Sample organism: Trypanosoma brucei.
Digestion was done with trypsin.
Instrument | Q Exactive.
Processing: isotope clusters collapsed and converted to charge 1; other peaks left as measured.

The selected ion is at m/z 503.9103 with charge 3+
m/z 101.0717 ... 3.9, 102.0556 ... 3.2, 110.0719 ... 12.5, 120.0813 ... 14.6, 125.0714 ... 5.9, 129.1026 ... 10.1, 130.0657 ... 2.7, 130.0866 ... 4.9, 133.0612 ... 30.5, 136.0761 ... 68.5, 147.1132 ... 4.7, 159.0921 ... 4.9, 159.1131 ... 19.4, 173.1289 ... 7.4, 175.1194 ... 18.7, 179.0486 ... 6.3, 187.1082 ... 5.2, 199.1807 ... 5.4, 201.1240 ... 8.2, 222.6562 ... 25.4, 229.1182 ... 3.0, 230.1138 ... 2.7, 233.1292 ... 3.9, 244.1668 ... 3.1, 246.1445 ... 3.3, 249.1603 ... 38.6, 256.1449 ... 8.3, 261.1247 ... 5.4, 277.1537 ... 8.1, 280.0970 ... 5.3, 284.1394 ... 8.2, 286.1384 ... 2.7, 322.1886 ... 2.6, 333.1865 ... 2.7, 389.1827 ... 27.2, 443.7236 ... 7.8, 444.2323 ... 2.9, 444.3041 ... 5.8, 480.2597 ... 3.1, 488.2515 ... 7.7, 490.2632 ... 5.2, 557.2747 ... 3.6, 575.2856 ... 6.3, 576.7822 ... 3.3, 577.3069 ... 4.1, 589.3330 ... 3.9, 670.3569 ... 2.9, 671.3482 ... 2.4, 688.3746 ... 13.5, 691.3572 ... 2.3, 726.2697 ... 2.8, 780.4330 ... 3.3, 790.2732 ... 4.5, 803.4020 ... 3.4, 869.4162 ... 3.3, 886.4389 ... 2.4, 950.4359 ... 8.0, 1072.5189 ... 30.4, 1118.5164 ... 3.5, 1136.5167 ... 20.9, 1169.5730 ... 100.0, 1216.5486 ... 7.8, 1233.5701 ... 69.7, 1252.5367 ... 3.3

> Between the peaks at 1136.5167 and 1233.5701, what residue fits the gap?
Observed 97.0534, residue mass 97.0528, matched to proline (P).

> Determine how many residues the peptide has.
Residue count: 11.

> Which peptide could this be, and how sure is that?
YLPWM[+15.9949]DEDIRR, probability 99%

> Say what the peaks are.
- 102.0556: imm(E)
- 136.0761: imm(Y)
- 159.0921: imm(W)
- 175.1194: y1
- 201.1240: int. DI-CO
- 222.6562: y3 2+
- 229.1182: int. DI
- 249.1603: a2
- 256.1449: int. PW-CO
- 277.1537: b2
- 284.1394: int. PW
- 444.3041: y3
- 671.3482: y5-NH3
- 688.3746: y5
- 790.2732: int. PWM[+15.9949]DED
- 803.4020: y6
- 886.4389: y7-CH4SO
- 950.4359: y7
- 1072.5189: y8-CH4SO
- 1118.5164: y8-H2O
- 1136.5167: y8
- 1169.5730: y9-CH4SO
- 1216.5486: y9-NH3
- 1233.5701: y9